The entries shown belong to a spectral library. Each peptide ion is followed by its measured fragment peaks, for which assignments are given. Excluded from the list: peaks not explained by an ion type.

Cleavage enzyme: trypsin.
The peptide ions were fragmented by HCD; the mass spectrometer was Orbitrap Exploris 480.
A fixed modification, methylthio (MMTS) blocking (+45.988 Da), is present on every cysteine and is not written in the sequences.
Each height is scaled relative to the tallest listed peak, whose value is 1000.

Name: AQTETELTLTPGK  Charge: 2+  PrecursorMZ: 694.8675
129.1019(138) y1-H2O
130.0862(35) y1-NH3
147.1124(117) y1
172.1078(54) a2
183.0761(380) b2-NH3
186.1232(34) y2-H2O
200.1026(592) b2
204.1337(140) y2
283.1387(59) b3-H2O
283.1759(39) y3-H2O
284.1234(43) b3-NH3
301.1498(101) b3
301.1868(1000) y3
344.1791(31) int TEL
402.2352(322) y4
461.1876(36) int TETE
513.2291(31) b5-H2O
515.3174(70) y5
586.3109(48) y11-H2O 2+
616.3668(134) y6
659.3477(36) y12 2+
686.3542(171) precursor-NH3 2+
729.4460(113) y7
858.4950(104) y8
959.5417(240) y9
1070.5610(43) y10-H2O
1088.5725(133) y10
1189.6282(387) y11
ID confidence: near certain, 99%

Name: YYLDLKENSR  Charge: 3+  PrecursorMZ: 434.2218
136.0753(1000) imm(Y)
175.1194(25) y1
299.1378(186) a2
317.1699(61) y5 2+
327.1322(34) b2
373.7108(143) y6 2+
376.1933(57) y3
392.1795(46) int YLD
412.2233(12) a3
422.7149(10) y7-NH3 2+
431.2247(85) y7 2+
478.7590(10) y8-H2O 2+
487.2253(20) y4-H2O
487.7648(109) y8 2+
505.2348(232) y4
560.7913(13) y9-NH3 2+
569.2990(71) y9 2+
633.3293(150) y5
746.4124(64) y6
844.4177(14) y7-NH3
861.4421(131) y7
ID confidence: near certain, 99%

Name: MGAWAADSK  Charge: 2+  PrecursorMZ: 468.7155
129.1019(844) y1-H2O
130.0862(385) y1-NH3
147.1123(708) y1
159.0921(649) imm(W)
161.0742(204) a2
189.0688(892) b2
216.1360(208) y2-H2O
234.1443(1000) y2
260.1056(371) b3
315.1451(139) int GAW
330.6523(62) y6-NH3 2+
331.1586(110) y3-H2O
349.1738(159) y3
386.1826(171) int GAWA
420.2079(435) y4
491.2457(727) y5
677.3242(591) y6
805.3827(981) y8
ID confidence: near certain, 99%

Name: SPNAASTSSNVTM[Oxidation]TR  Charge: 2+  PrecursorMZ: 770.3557
157.0966(396) a2
158.0919(55) y1-NH3
175.1197(75) y1
184.1077(105) int PN-CO
185.0917(281) b2
186.0883(109) int NA
212.1033(187) int PN
257.1258(55) int NAA
276.1671(74) y2
281.1246(100) b3-H2O
282.1109(116) b3-NH3
283.1411(208) int PNA
299.1356(259) b3
342.1785(209) a4
352.1627(77) b4-H2O
353.1465(86) b4-NH3
354.1793(115) int PNAA
370.1719(507) b4
406.1696(67) y3-NH3
413.2138(195) a5
423.1998(166) y3
424.1864(136) b5-NH3
441.2090(438) b5
460.2519(49) y4-CH4SO
510.2302(71) b6-H2O
524.2490(156) y4
528.2367(51) b6
623.3170(72) y5
629.2923(69) b7
673.3666(63) y6-CH4SO
726.8412(51) y14 2+
727.3409(82) y14 2+ isotope
737.3541(123) y6
761.8417(71) precursor-NH3 2+
824.3855(218) y7
911.4254(349) y8
948.4785(249) y9-CH4SO
1012.4724(374) y9
1016.4583(47) b11
1035.5043(646) y10-CH4SO
1081.4940(67) y10-H2O
1099.5022(1000) y10
1106.5397(320) y11-CH4SO
1170.5370(630) y11
1177.5859(154) y12-CH4SO
1241.5769(259) y12
1291.6285(112) y13-CH4SO
1355.6233(150) y13
ID confidence: near certain, 99%